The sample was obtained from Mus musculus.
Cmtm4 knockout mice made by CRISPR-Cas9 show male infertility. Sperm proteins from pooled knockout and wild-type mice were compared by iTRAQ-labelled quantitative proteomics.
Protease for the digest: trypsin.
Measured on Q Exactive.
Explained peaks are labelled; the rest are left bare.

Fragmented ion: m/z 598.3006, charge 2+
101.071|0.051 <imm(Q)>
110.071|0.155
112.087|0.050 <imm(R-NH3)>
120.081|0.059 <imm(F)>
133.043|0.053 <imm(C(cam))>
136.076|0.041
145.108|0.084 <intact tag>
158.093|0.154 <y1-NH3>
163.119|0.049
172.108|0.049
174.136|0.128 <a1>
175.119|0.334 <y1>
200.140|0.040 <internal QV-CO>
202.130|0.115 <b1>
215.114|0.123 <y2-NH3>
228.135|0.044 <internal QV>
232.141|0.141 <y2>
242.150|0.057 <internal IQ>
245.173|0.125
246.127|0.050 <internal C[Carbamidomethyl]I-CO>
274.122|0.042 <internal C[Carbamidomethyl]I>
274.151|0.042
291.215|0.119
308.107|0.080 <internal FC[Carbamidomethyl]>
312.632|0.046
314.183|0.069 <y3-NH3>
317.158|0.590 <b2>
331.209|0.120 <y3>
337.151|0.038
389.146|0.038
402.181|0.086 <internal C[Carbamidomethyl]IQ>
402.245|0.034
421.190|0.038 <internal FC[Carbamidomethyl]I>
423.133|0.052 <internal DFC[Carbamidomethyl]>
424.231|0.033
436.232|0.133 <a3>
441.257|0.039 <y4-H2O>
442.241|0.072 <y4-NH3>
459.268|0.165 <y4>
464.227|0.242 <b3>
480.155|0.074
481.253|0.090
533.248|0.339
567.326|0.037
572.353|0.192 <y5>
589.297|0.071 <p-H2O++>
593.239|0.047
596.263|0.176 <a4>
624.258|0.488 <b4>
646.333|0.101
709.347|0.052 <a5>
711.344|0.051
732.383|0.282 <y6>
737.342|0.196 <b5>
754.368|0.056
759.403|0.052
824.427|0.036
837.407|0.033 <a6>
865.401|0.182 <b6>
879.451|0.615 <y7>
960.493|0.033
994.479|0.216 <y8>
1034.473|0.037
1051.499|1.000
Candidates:
#1 [iTRAQ4plex]-GDFC[Carbamidomethyl]IQVGR - 0.99
Modified residues: an iTRAQ 4-plex tag on the N-terminus and carbamidomethylation on C4 | Calculated mass: 1194.5937 Da | Precursor error: -5.9 ppm | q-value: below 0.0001